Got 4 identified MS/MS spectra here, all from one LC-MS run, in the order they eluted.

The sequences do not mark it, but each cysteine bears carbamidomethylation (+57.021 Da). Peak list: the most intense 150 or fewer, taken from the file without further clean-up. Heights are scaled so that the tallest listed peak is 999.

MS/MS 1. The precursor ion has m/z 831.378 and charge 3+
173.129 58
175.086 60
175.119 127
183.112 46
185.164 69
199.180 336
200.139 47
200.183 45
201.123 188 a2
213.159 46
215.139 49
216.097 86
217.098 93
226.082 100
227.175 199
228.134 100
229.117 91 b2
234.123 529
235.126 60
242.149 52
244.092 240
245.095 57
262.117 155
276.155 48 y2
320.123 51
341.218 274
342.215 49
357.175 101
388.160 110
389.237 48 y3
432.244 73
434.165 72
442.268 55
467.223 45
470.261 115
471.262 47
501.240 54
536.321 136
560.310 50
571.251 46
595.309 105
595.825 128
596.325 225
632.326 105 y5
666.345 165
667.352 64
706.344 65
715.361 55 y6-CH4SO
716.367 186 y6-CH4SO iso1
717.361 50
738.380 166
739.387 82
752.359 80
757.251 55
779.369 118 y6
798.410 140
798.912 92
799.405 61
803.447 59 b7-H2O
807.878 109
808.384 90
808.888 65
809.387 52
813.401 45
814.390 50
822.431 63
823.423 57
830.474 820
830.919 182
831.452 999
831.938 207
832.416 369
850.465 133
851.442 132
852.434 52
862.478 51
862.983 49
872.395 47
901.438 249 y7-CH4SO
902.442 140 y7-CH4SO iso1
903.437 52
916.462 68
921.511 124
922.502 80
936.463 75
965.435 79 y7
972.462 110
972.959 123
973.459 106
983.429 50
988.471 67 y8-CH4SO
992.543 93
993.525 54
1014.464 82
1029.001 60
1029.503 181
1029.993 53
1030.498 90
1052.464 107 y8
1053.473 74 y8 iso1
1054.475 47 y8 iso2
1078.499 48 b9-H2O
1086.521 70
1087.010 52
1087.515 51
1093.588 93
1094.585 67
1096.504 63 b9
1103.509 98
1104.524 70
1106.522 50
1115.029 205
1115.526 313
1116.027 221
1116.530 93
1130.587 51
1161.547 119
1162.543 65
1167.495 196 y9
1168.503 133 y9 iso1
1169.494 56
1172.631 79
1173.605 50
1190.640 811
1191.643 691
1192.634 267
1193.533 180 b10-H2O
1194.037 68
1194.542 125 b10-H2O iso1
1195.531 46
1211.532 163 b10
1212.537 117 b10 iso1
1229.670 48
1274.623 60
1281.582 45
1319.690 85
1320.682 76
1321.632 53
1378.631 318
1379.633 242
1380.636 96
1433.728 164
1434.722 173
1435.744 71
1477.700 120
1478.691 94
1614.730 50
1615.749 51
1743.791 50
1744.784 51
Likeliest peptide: EVLIHQTCDDIDSWM(ox)NELEK at M+1, probability 90%
Bond coverage: 10 of 19
Observed mass: 2491.112 Da (M+1 peak)

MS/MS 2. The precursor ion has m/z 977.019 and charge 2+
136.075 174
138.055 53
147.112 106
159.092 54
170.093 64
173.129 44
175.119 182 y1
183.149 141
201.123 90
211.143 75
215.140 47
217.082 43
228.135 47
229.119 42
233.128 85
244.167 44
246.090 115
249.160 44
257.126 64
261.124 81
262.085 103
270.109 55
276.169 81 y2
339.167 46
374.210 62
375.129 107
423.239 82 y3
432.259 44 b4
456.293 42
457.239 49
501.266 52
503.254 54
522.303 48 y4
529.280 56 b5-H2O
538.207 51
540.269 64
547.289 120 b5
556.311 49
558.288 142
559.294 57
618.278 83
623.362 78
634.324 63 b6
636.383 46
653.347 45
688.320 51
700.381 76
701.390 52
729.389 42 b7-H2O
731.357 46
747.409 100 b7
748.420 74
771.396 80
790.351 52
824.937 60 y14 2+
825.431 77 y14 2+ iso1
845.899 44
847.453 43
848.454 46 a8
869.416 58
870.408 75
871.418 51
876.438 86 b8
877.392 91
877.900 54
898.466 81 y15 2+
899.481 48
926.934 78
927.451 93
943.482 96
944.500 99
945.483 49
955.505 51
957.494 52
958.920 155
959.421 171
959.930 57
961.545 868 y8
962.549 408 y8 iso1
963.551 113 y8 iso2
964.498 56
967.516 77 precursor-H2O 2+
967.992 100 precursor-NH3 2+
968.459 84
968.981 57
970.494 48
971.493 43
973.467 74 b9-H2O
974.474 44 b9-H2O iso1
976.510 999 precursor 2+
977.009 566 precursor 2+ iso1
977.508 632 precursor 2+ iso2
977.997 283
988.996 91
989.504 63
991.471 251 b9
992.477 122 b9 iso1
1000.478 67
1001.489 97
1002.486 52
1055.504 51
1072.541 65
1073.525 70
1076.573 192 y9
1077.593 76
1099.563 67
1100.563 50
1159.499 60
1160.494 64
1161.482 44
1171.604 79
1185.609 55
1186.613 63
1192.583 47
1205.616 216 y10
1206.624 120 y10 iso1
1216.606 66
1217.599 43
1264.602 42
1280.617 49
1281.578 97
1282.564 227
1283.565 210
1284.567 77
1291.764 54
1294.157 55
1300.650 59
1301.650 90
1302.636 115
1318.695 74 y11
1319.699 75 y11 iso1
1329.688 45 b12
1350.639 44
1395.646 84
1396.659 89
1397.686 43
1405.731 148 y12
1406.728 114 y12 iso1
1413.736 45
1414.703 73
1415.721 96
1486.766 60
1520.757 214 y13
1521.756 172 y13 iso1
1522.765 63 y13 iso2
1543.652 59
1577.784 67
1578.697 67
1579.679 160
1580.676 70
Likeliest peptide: VGFKDSLEDPQLTVFTR at M+1, probability 99%
Bond coverage: 13 of 16
Observed mass: 1952.023 Da (M+1 peak)

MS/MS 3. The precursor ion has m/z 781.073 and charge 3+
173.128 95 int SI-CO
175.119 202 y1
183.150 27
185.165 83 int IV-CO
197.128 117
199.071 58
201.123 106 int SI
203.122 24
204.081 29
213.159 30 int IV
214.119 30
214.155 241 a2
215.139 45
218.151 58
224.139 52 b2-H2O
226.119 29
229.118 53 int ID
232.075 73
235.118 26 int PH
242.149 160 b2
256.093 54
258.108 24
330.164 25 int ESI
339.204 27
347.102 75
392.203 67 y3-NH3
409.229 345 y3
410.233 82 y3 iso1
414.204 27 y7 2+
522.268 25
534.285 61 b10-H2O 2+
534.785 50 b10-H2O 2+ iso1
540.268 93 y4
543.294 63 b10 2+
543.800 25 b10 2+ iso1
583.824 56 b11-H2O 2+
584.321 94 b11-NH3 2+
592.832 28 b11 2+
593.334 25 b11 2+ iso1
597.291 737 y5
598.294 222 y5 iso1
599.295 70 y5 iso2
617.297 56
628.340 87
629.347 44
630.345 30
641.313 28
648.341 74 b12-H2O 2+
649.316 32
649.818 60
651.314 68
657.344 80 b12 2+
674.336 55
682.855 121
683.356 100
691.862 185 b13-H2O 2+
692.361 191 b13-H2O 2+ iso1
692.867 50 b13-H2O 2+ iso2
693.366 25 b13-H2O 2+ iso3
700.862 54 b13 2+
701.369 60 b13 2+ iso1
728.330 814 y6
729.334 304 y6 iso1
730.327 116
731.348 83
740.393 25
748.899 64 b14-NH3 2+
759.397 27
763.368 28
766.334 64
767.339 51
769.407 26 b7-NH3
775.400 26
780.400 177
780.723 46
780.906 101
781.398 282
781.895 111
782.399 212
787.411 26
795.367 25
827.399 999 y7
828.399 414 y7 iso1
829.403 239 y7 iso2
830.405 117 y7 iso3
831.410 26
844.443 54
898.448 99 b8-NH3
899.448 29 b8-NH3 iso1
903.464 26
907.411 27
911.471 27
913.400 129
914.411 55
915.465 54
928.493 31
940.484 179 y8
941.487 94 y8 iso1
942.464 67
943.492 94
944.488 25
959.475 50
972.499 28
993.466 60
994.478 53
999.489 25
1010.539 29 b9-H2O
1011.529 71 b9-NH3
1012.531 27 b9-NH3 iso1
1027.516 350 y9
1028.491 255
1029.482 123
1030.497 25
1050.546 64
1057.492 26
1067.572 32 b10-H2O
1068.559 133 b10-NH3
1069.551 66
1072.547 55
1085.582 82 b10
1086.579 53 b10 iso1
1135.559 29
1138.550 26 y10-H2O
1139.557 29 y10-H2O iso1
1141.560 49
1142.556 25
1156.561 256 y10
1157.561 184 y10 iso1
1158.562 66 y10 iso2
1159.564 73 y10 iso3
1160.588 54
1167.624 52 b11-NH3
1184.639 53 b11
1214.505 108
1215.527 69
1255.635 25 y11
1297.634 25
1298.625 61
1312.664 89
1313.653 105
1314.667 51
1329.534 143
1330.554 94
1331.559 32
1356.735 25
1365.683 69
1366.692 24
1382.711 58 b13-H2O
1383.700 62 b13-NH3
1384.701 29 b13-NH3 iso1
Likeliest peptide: QIIDKSTELGVESIVMGMPHR at M+1, probability 99%
Bond coverage: 11 of 20
Observed mass: 2340.197 Da (M+1 peak)

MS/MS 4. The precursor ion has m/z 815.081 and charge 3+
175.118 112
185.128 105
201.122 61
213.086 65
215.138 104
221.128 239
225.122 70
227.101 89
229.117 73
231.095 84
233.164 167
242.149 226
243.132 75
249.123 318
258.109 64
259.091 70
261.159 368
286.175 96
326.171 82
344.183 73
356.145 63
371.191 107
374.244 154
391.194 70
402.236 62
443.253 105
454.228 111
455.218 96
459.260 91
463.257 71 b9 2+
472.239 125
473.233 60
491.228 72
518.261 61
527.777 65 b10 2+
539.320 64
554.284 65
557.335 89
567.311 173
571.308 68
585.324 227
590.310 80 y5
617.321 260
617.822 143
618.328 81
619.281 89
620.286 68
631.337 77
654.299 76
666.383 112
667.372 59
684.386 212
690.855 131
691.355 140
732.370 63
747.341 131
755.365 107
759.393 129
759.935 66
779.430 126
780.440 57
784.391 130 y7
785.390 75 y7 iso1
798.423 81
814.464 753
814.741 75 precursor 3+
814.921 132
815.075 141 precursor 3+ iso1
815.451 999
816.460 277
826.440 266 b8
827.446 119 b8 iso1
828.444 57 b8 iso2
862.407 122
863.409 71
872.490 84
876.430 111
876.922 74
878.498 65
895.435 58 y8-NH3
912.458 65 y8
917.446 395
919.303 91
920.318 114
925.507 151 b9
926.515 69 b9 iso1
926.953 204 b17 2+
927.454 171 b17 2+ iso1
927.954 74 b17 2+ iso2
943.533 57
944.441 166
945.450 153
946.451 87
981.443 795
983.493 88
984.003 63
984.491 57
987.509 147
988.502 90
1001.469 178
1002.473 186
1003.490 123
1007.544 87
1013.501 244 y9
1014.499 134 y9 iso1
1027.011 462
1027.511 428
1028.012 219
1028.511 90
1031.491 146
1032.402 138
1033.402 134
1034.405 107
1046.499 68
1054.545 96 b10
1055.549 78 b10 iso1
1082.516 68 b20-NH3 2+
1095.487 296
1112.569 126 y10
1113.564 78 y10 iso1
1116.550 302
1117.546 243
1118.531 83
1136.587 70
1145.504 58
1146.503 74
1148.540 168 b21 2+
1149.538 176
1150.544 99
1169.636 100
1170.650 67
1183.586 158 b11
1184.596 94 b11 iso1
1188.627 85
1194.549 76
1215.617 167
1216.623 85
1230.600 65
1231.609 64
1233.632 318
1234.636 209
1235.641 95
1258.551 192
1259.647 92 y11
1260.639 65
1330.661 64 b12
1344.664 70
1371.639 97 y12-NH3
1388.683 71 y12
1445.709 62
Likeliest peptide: RVEAIDAAVEEFVTQGHSQLDK at M+1, probability 90%
Bond coverage: 10 of 21
Observed mass: 2442.221 Da (M+1 peak)

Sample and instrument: The sample is from Nasonia vitripennis. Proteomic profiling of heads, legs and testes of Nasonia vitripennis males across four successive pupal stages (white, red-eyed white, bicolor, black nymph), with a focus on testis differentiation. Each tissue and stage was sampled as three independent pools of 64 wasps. Proteins were digested with trypsin. The data come from Q Exactive HF.